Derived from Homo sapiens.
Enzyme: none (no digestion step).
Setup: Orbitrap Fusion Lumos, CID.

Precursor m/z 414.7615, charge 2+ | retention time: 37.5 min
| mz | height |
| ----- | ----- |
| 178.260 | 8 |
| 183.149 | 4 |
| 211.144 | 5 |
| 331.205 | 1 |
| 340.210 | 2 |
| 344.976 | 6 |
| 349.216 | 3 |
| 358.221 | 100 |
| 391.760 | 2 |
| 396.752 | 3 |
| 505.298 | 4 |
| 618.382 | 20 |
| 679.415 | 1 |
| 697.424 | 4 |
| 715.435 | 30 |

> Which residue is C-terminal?
L/I (leucine or isoleucine).

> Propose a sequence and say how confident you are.
IPLKGSTL (confidence 0.99)

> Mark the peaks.
183.149,a2
211.144,b2
340.210,b7-18^2
349.216,b7^2
358.221,y7^2
505.298,y5
618.382,y6
679.415,b7-18
697.424,b7
715.435,y7

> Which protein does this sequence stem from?
Pleckstrin (PLEK, P08567), residues 48 to 55.